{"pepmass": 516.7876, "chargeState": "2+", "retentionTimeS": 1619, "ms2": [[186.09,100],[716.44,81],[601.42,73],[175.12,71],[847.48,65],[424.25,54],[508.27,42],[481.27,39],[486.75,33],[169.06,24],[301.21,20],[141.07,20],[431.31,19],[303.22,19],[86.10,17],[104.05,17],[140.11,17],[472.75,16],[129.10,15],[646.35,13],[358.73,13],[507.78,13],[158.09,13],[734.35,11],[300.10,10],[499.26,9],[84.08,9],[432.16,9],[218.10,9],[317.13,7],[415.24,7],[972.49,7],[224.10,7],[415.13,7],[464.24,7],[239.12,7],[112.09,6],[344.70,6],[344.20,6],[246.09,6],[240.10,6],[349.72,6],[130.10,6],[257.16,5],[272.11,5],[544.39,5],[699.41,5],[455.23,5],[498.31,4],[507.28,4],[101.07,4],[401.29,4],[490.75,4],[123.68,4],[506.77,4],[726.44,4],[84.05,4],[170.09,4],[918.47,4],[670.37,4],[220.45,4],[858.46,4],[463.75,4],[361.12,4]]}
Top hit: ANMDGLKKR
Probability correct: 90%
Mass error: +5.9 ppm | Intensity explained: 77% | Bond coverage: 8 of 8 | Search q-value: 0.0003 | Species: Homo sapiens | Stretches of unproven order: none
Peak labels:
84.08  imm. K-NH3
86.10  imm. L/I
104.05  imm. M
112.09  imm. R-NH3
158.09  a2
169.06  b2-NH3
175.12  y1
186.09  b2
218.10  internal NM-CO
246.09  internal NM
300.10  b3-NH3
301.21  y5++
303.22  y2
317.13  b3
349.72  y6-H2O++
358.73  y6++
361.12  internal NMD
415.13  b4-NH3
415.24  y7-H2O++
424.25  y7++
431.31  y3
432.16  b4
472.75  y8-NH3++
481.27  y8++
507.78  precursor-H2O++
508.27  precursor-NH3++
544.39  y4
601.42  y5
699.41  y6-NH3
716.44  y6
847.48  y7
858.46  b8

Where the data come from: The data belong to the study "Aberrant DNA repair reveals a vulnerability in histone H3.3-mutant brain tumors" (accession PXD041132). Sampled organism(s): Homo sapiens. Sample details: strain: U2OS; material: cells (histone gel bands from total extract). Proteins were cut into peptides with trypsin. Instrument and fragmentation method: Q Exactive HF, HCD.